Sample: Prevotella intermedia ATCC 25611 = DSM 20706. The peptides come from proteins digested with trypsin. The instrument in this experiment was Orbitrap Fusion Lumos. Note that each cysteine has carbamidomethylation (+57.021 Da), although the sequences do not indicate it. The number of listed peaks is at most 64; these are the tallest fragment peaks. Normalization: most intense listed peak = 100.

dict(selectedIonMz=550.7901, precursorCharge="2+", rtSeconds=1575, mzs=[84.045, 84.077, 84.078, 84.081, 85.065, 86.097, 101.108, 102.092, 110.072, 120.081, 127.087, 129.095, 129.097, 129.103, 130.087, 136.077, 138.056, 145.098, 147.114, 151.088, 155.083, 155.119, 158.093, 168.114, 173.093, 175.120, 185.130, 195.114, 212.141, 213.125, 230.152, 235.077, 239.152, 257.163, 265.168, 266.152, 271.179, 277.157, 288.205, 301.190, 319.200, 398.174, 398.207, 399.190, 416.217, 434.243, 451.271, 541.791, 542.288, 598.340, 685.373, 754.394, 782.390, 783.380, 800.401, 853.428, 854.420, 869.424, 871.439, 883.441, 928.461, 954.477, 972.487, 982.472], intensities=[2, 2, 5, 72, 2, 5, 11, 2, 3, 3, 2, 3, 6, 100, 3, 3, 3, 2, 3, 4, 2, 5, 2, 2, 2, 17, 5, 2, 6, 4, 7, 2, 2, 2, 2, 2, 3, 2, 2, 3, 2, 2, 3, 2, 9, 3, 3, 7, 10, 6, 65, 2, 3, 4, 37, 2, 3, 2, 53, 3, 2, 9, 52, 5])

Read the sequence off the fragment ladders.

For precursor m/z 550.7901 and charge 2+: neutral mass 1099.566 Da.

y-ion ladder, read starting at the C-terminus, from H2O plus a proton (19.018):
y1 175.120: +156.102 = R
y2 288.205: +113.085 = L/I
y3 451.271: +163.066 = Y
y4 598.340: +147.069 = F
y5 685.373: +87.033 = S
y6 800.401: +115.028 = tentatively D
y7 871.439: +71.038 = A
y8 972.487: +101.048 = T
From: last y ion; to: whole peptide (MH+); difference: 128.09 = K

b ions read from the N-terminal end; the starting point is a proton (1.007):
b2 230.152: +229.145 = a mass that would fit K + T
b3 301.190: +71.038 = A
b4 416.217: +115.027 = tentatively D

Together the steps give KTA<115.027>SFYLR, with each open stretch written as its mass. Each L may be isoleucine.

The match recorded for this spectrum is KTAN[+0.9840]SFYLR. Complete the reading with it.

- N[+0.9840]: calculated 115.027, observed 115.027
The peptide's calculated mass is 1099.566 Da.

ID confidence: 99%
Peak identities: 175.120 y1; 288.205 y2; 451.271 y3; 598.340 y4; 685.373 y5; 800.401 y6; 871.439 y7; 972.487 y8; 230.152 b2; 301.190 b3; 416.217 b4; 158.093 y1-NH3; 271.179 y2-NH3; 434.243 y3-NH3; 782.390 y6-H2O; 783.380 y6-NH3; 853.428 y7-H2O; 954.477 y8-H2O; 212.141 b2-H2O; 213.125 b2-NH3; 398.207 b4-H2O; 399.190 b4-NH3; 101.108 a1; 541.791 p-H2O++; 145.098 int(TA-CO); 155.083 int(TA-H2O); 173.093 int(TA); 277.157 int(YL); 398.174 int(SFY); 84.081 immonium K-NH3; 86.097 immonium L/I; 120.081 immonium F; 136.077 immonium Y